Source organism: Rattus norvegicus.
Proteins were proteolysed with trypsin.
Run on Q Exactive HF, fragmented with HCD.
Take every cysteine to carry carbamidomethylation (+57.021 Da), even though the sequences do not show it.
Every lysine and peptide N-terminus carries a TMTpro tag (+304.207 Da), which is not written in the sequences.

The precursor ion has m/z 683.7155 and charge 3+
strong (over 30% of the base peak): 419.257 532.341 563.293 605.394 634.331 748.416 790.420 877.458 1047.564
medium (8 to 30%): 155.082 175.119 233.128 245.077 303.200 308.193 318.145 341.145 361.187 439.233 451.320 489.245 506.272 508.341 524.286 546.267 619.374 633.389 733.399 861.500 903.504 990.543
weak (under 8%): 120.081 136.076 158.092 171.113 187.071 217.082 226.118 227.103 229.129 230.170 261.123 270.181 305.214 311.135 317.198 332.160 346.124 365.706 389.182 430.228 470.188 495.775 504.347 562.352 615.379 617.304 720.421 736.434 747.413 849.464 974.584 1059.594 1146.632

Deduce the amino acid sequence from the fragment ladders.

In neutral form, the 3+ precursor at m/z 683.7155 has a mass of 2048.125 Da.

y fragments, read from the C-terminus, starting with one water and one proton (19.018):
y1 175.119: +156.101 = R
y? 506.272: +331.153 = an unresolved gap
y? 563.293: +57.021 = G
y? 634.331: +71.038 = A
y? 733.399: +99.068 = V
y? 790.420: +57.021 = G
y? 903.504: +113.084 = L/I
y? 1059.594: +156.090 = maybe R, or G + V; order not shown
Taking the last y ion from MH+ leaves 989.54 = an unresolved gap

b ions in order from the N-terminus, measured from a proton (1.007):
b1 419.257: +418.250 = N with the terminal +304.21
b2 532.341: +113.084 = L/I
b3 633.389: +101.048 = T
b4 748.416: +115.027 = D
b5 877.458: +129.042 = E
b6 990.543: +113.085 = L/I
b7 1047.564: +57.021 = G
b8 1146.632: +99.068 = V

From these steps alone: NLTDELGVLGVAG{331.153}R. Each L may be isoleucine.

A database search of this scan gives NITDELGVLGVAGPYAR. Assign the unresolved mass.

331.153 Da is PYA, whose residues add up to 331.153.
Whole peptide: calculated 2048.123 Da, measured 2048.125.

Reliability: very high, 99%
Peak annotations: 748.416: b4 | 877.458: b5 | 790.420: y8 | 563.293: y5 | 1047.564: b7 | 532.341: b2 | 419.257: b1 | 634.331: y6 | 605.394: a3 | 633.389: b3 | 175.119: y1 | 903.504: y9 | 245.077: int. DE | 546.267: y5-NH3 | 155.082: int. GP | 733.399: y7 | 233.128: int. PY-CO | 506.272: y4 | 489.245: y4-NH3 | 990.543: b6 | 318.145: int. GPY | 504.347: a2 | 217.082: int. TD | 849.464: a5 | 1059.594: y11 | 136.076: Imm-Y | 305.214: whole tag | 261.123: int. PY | 270.181: int. LGV | 389.182: int. AGPY | 615.379: b3-H2O | 171.113: int. LG | 158.092: y1-NH3 | 332.160: int. PYA | 229.129: y2-NH3 | 346.124: int. TDE | 720.421: a4 | 226.118: int. AGP | 1146.632: b8 | 617.304: y6-NH3
Likely interfering peptide: SGLGELILPENEPGSSIMPGK (4+, m/z 684.13): 451.320: y1 | 508.341: y2 | 562.352: b3 | 619.374: b4 | 736.434: y4 | 861.500: b6 | 974.584: b7